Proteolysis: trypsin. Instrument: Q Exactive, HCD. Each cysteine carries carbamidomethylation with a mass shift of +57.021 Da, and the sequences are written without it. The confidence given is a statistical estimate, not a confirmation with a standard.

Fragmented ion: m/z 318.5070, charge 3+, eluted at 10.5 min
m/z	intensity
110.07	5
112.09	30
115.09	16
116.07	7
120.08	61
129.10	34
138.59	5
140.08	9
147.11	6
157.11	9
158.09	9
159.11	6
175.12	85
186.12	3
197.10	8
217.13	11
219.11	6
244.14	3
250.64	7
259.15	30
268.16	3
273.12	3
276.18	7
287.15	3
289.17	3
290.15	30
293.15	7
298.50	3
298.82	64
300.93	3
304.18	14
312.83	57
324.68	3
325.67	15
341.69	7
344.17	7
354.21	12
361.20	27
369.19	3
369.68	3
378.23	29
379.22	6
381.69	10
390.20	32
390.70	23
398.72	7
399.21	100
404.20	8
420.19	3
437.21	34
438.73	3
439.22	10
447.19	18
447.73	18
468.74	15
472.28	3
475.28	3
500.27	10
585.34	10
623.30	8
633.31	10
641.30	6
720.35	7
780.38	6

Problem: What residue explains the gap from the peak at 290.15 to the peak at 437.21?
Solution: They sit 147.06 apart, and that matches phenylalanine (F) (residue mass 147.07).

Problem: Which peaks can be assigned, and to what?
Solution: 175.12 y(1) +R, 290.15 y(2) +D, 437.21 y(3) +F, 219.11 y(3)^2, 325.67 y(5)^2 +GR, 399.21 y(6)^2 +F, 304.18 b(2) +RF, 361.20 b(3) +G, 259.15 b(4)^2 +R, 390.20 b(6)^2 +FD, 157.11 y(1)-18, 158.09 y(1)-17, 273.12 y(2)-17, 420.19 y(3)-17, 633.31 y(5)-17, 780.38 y(6)-17, 390.70 y(6)-17^2, 287.15 b(2)-17, 344.17 b(3)-17, 500.27 b(4)-17, 250.64 b(4)-17^2, 381.69 b(6)-17^2, 276.18 a(2), 312.83 precursor-17^3, 112.09 Imm-R-17, 120.08 Imm-F

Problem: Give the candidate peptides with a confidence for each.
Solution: RFGRFDR (prob. 99%)

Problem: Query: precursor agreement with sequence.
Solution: The calculated m/z equals 318.5070; accordingly, the error equals 0.0 ppm.

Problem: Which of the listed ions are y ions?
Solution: y1, y2, y3, y5 and y6.

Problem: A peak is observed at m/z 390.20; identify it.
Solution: m/z 390.20 is assigned as b(6)^2, that is, the first 6 residues (RFGRFD), charge 2+.

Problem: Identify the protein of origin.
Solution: Transitional endoplasmic reticulum ATPase (VCP, P55072), residues 359 to 365.